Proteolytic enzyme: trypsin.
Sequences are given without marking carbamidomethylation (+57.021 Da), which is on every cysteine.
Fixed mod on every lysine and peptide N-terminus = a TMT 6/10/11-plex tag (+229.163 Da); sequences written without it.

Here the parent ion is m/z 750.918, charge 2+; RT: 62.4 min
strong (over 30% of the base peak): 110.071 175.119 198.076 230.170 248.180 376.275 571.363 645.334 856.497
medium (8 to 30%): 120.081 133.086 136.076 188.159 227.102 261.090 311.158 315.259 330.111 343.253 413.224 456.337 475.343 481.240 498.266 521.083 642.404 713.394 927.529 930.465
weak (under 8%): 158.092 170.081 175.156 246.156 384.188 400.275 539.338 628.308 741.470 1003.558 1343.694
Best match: ILDAVDFPPER - 99%
PTMs: only the fixed ones
Molecular formula: C66[13C]4H110N15[15N]O20
Calculated mass: 1499.8187 Da
Share of listed intensity explained: 58%
Precursor neutral mass: 1499.821 Da
Fragment assignments:
| m/z | ion |
|---|---|
| 120.081 | immonium F |
| 158.092 | y1-NH3 |
| 175.119 | y1 |
| 227.102 | PE internal |
| 230.170 | intact tag |
| 315.259 | a1 |
| 343.253 | b1 |
| 384.188 | y3-NH3 |
| 456.337 | b2 |
| 481.240 | y4-NH3 |
| 498.266 | y4 |
| 571.363 | b3 |
| 628.308 | y5-NH3 |
| 642.404 | b4 |
| 645.334 | y5 |
| 741.470 | b5 |
| 856.497 | b6 |
| 930.465 | y8 |
| 1003.558 | b7 |